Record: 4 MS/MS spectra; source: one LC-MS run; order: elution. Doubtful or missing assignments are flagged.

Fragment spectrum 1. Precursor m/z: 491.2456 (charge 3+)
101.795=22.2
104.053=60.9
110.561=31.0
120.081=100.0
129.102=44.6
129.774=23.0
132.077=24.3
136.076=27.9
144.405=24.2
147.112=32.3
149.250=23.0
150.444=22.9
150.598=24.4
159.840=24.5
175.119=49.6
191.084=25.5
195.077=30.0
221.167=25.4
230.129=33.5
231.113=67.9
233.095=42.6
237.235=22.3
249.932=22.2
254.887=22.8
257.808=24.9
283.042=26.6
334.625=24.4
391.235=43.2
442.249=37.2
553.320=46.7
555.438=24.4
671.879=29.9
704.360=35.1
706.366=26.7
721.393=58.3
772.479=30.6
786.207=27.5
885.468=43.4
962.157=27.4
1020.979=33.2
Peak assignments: none made
Peptide candidates: unassigned

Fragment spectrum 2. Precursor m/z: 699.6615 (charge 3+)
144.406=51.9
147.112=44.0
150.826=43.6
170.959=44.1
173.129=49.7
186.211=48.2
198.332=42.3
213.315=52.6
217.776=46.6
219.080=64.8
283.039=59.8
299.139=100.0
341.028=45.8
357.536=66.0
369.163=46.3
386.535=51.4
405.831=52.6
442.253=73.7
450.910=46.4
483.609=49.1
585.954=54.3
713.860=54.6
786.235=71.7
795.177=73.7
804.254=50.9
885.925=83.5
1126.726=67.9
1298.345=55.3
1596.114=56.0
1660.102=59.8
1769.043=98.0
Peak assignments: none made
Peptide candidates: unidentified

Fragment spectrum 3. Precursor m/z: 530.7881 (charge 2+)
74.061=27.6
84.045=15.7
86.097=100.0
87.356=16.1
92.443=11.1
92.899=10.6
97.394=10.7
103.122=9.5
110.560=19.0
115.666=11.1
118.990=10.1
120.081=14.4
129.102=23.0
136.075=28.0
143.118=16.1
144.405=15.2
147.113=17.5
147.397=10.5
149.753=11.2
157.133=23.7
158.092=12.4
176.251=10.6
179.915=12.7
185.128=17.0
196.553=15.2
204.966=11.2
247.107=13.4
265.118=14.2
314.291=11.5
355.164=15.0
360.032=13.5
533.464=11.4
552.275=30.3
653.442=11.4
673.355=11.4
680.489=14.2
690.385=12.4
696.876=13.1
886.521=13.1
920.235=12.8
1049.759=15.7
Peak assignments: none made
Peptide candidates: not identified

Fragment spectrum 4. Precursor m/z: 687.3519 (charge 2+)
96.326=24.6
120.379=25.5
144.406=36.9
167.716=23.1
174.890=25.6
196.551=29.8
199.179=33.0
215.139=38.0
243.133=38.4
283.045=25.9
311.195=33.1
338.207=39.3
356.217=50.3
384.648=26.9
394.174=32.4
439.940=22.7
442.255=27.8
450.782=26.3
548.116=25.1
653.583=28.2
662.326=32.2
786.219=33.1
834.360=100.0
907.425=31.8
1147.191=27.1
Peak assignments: 662.326 y6, 243.133 b2, 215.139 a2
Peptide candidates: {"IEDILQMAESPK": "low"}

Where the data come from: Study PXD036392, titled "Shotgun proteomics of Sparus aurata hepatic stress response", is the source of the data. Taxonomy: Sparus aurata. Label-free shotgun proteomics of gilthead seabream liver to characterise the hepatic stress response. Three separate trials (overcrowding, repeated net handling with air exposure, and hypoxia) each compared a control group with a challenged group in triplicate tanks, with two fish sampled per tank. Proteolytic enzyme: trypsin. The experiment used Q Exactive as its mass spectrometer.